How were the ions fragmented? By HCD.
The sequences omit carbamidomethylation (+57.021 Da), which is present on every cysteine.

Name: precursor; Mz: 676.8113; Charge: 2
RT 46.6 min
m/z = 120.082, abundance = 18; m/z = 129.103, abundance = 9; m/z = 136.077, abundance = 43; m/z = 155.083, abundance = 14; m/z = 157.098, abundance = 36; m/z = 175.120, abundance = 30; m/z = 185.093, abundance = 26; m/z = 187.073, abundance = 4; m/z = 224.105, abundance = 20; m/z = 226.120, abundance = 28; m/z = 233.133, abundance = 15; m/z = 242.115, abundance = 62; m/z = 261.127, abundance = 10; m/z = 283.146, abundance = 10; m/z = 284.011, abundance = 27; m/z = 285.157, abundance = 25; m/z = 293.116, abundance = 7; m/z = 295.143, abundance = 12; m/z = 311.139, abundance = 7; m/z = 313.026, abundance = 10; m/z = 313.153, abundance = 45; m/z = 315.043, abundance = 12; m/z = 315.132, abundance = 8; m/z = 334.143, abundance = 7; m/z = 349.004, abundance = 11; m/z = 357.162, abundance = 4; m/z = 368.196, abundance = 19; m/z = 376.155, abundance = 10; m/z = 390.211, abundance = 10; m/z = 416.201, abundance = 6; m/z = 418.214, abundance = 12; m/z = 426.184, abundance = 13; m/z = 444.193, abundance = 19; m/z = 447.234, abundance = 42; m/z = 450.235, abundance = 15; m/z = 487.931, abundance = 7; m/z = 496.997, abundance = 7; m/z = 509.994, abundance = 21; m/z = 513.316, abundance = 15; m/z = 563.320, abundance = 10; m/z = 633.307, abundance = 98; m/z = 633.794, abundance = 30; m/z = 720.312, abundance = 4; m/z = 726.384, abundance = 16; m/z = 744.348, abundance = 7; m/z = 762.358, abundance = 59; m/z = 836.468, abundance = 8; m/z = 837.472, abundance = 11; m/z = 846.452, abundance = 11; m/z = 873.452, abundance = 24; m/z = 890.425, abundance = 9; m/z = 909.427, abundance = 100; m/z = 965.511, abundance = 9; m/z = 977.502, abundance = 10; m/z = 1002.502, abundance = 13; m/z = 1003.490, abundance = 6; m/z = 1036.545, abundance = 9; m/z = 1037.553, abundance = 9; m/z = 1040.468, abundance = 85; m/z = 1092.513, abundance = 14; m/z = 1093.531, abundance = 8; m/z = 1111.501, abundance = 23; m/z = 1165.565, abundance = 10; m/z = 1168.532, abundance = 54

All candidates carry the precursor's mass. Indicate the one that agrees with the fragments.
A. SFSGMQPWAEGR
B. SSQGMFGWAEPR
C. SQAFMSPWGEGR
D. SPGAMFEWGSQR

It is D, SPGAMFEWGSQR. Matched b and y ions per candidate: 1 for A, 1 for B, 1 for C and 13 for D.

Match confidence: 0.99
Peak labels: 909.427 y7 | 1040.468 y8 | 242.115 b3 | 762.358 y6 | 1168.532 y10 | 313.153 b4 | 447.234 y4 | 157.098 a2 | 175.120 y1 | 226.120 internal PGA | 185.093 b2 | 285.157 a4 | 1111.501 y9 | 224.105 b3-H2O | 444.193 b5 | 120.082 F immonium | 155.083 internal PG | 426.184 b5-H2O | 295.143 b4-H2O | 390.211 y3 | 744.348 y6-H2O | 416.201 a5 | 357.162 internal PGAM | 720.312 b7